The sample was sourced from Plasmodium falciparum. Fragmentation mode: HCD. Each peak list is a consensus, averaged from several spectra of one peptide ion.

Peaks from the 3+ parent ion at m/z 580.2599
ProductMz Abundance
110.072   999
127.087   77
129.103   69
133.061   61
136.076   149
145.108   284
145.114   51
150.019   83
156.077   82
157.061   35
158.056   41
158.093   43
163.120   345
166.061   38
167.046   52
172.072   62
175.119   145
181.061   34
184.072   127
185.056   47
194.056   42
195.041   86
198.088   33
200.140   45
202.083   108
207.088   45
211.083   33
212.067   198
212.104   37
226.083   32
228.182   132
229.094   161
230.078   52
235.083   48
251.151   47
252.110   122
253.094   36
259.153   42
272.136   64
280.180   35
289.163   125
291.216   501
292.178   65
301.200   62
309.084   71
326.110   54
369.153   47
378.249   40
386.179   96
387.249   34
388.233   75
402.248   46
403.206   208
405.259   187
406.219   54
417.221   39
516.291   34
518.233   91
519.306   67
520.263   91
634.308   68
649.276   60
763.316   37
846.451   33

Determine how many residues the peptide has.
It has 12 residues.

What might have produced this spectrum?
- (itraq4)-NM(ox)ENNNNNDNNK(itraq4) 0.99

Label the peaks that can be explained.
291.216 is y1; 405.259 is y2; 519.306 is y3; 259.153 is b1; 649.276 is b4; 763.316 is b5; 387.249 is y2-H2O; 388.233 is y2-NH3; 145.108 is intact tag

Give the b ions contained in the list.
b1, b4 and b5.

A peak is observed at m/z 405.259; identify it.
m/z 405.259 corresponds to y2, i.e. the last 2 residues (NK), charge 1+.

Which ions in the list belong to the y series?
y1, y2 and y3.